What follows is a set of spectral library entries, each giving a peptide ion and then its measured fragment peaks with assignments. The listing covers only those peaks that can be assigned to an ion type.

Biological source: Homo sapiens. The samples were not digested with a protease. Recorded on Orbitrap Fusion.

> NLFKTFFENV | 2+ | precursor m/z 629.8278
(1258.646;100) [precursor]
(1031.519;47) [y8]
(200.139;31) [a2]
(1141.557;24) [b9]
(1027.527;20) [b8]
(228.134;14) [b2]
(884.450;11) [y7]
(120.080;11) [F immonium]
(375.203;9) [b3]
(232.129;8) [y2]
(1014.492;7) [y8-NH3]
(751.415;5) [b6]
(898.483;5) [b7]
(215.103;4) [y2-NH3]
(87.055;3) [a1]
(276.170;3) [int(FK)]
(620.822;3) [precursor-H2O(2+)]
(756.354;3) [y6]
(508.236;3) [y4]
(118.086;3) [y1]
(525.236;3) [int(TFFE)]
(562.776;2) [b9-NH3(2+)]
(277.118;2) [int(FE)]
(733.409;2) [b6-H2O]
(249.123;2) [int(TF)]
(221.128;1) [int(TF-CO)]
Match confidence: confident, 99%

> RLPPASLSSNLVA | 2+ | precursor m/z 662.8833
(1324.759;100) [precursor]
(1235.711;81) [b12]
(1136.642;80) [b11]
(1023.560;39) [b10]
(1108.647;19) [a11]
(995.562;11) [a10]
(735.451;10) [b7]
(604.359;10) [b6-H2O]
(622.368;9) [b6]
(822.481;7) [b8]
(891.504;6) [b9-H2O]
(1005.547;6) [b10-H2O]
(909.516;5) [b9]
(270.193;5) [b2]
(1055.574;5) [y11]
(535.336;4) [b5]
(707.456;4) [a7]
(189.123;3) [y2]
(881.521;3) [a9]
(653.877;2) [precursor-H2O(2+)]
(1118.628;2) [b11-H2O]
(1006.536;2) [b10-NH3]
(446.256;2) [b9-H2O(2+)]
(359.224;2) [b7-H2O(2+)]
(654.368;2) [precursor-NH3(2+)]
(507.340;1) [a5]
(609.849;1) [b12-NH3(2+)]
(804.476;1) [b8-H2O]
(794.489;1) [a8]
(242.198;1) [a2]
Match confidence: confident, 99%

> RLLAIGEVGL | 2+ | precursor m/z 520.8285
(753.464;100) [b7]
(852.533;73) [b8]
(909.553;49) [b9]
(1040.647;37) [precursor]
(86.096;30) [L/I immonium]
(725.469;29) [a7]
(189.124;29) [y2]
(567.400;19) [b5]
(824.539;19) [a8]
(132.102;18) [y1]
(624.422;14) [b6]
(454.315;11) [b4]
(288.193;8) [y3]
(102.055;7) [E immonium]
(539.405;6) [a5]
(229.119;6) [int(EV)]
(474.257;4) [y5]
(187.072;3) [int(GE)]
(129.102;3) [int(VG-CO)]
(881.561;3) [a9]
(84.044;3) [E-H2O immonium]
(383.278;3) [b3]
(437.289;3) [b4-NH3]
(426.320;2) [a4]
(157.097;2) [int(VG)]
(736.436;2) [b7-NH3]
(596.427;2) [a6]
(587.341;2) [y6]
(201.124;2) [int(EV-CO)]
(171.113;2) [y2-H2O]
(286.141;2) [int(GEV)]
(366.251;2) [b3-NH3]
(607.395;1) [b6-NH3]
Match confidence: confident, 99%

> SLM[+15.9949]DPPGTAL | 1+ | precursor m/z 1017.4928
(555.314;100) [y6]
(815.359;20) [b8]
(537.303;16) [y6-H2O]
(886.396;16) [b9]
(999.481;13) [precursor-H2O]
(458.261;13) [y5]
(751.361;8) [b8-CH4SO]
(670.340;7) [y7]
(256.129;6) [int(PGT)]
(868.386;6) [b9-H2O]
(353.182;5) [int(PPGT)]
(327.166;5) [int(PGTA)]
(440.250;5) [y5-H2O]
(263.069;5) [int(M[+15.9949]D)]
(822.399;5) [b9-CH4SO]
(424.219;4) [int(PPGTA)]
(560.239;4) [b5]
(155.081;4) [int(PG)]
(238.118;4) [int(PGT-H2O)]
(173.128;4) [a2]
(953.493;4) [precursor-CH4SO]
(714.313;4) [b7]
(463.185;4) [b4]
(797.349;3) [b8-H2O]
(252.134;3) [int(PPG)]
(496.240;3) [b5-CH4SO]
(650.314;2) [b7-CH4SO]
(213.086;2) [int(DP)]
(817.375;2) [y8]
(201.123;2) [b2]
(173.092;2) [int(TA)]
(185.092;2) [int(DP-CO)]
(542.228;2) [b5-H2O]
(360.122;2) [int(M[+15.9949]DP)]
(348.158;2) [b3]
(657.292;2) [b6]
(343.197;2) [y4-H2O]
(195.113;1) [int(PP)]
Match confidence: confident, 99%

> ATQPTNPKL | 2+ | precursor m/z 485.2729
(969.534;100) [precursor]
(669.392;82) [y6]
(797.452;19) [y7]
(357.249;17) [y3]
(779.439;14) [y7-H2O]
(283.139;12) [b3-H2O]
(155.081;11) [b2-H2O]
(780.425;9) [y7-NH3]
(84.044;9) [Q-NH3 immonium]
(173.092;7) [b2]
(86.096;7) [L/I immonium]
(145.097;6) [a2]
(260.196;5) [y2]
(301.150;4) [b3]
(313.150;4) [int(PTN)]
(295.139;4) [int(PTN-H2O)]
(84.080;3) [K-NH3 immonium]
(471.293;3) [y4]
Match confidence: confident, 99%